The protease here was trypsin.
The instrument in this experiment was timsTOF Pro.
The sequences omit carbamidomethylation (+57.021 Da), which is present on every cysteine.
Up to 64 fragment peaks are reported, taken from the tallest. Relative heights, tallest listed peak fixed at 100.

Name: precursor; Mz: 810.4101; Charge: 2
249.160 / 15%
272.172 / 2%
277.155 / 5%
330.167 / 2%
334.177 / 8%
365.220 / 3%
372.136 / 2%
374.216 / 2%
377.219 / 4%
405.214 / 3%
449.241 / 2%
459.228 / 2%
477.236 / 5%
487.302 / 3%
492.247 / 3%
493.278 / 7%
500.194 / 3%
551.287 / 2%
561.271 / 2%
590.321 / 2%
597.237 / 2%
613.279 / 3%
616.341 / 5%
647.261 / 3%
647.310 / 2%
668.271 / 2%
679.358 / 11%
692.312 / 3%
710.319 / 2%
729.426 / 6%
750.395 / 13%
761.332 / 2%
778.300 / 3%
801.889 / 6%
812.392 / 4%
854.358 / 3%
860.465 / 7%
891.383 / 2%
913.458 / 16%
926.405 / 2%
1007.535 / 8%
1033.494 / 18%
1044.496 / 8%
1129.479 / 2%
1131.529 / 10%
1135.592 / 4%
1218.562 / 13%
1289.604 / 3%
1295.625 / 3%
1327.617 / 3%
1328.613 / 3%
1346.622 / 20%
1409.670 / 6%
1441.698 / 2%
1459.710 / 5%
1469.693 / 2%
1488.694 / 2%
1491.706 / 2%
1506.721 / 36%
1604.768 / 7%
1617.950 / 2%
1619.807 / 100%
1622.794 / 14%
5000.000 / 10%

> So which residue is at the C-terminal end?
R, arginine.

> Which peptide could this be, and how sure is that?
IPNCQFMIELAQR (confidence 99%)

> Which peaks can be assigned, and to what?
precursor 1619.807
y12 1506.721
y8 1007.535
y7 860.465
precursor-NH3++ 801.889
y11 1409.670
y6 729.426
y5 616.341
y9 1135.592
y6++ 365.220
b5 613.279
y4 487.302
y10 1295.625
internal PNCQFM 778.300
internal PNCQ 500.194
internal PNCQF 647.261
b7 891.383
y3 374.216
internal PNC 372.136

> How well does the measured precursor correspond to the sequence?
The m/z calculates to 810.4053, so the error is +6.0 ppm.

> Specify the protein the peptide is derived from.
Threonylcarbamoyl-AMP synthase (IZO911_LOCUS32708, A0A815EN36, Adineta steineri), residues 120 to 132 (other genes whose proteins hold it: 3).

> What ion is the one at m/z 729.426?
The signal at m/z 729.426 corresponds to y6, namely the last 6 residues (IELAQR), charge 1+.

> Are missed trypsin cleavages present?
No, none.